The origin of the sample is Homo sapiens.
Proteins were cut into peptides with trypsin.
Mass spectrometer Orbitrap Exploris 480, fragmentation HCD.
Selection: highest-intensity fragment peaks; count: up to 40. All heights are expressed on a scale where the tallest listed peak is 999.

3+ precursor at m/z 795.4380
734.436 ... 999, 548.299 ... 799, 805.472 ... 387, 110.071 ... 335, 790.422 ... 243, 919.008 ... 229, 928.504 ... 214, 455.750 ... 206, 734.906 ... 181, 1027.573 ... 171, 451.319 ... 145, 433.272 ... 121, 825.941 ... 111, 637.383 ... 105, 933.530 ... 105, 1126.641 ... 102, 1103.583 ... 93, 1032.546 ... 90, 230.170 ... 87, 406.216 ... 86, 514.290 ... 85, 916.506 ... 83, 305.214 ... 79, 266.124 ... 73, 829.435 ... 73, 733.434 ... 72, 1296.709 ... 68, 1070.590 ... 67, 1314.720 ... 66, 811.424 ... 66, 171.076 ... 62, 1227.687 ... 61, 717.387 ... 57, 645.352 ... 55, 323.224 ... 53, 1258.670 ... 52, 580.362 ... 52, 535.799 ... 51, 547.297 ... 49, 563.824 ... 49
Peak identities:
734.436,y4
548.299,b2
805.472,y5
110.071,immonium H
790.422,b12^2+
919.008,y15^2+
928.504,b6
1027.573,b7
451.319,y1
433.272,b1
825.941,b13^2+
637.383,y3
933.530,y6
1126.641,b8
916.506,y6-NH3
305.214,tag ion
266.124,int. HQ
829.435,b5
1296.709,b10-H2O
1070.590,y7
1314.720,b10
811.424,b5-H2O
1227.687,b9
717.387,b11-H2O^2+
645.352,b3
1258.670,y9
580.362,y2
535.799,y7^2+
Matches: {"(tmtpro)-QDPPSVVVTSHQAPGEK(tmtpro)": "99%"}
Molecular formula: C92[13C]14H172N24[15N]4O33
Calculated monoisotopic mass: 2383.2993 Da
Bonds covered: 15 of 16
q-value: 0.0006
Order not shown by the fragments: P4-S5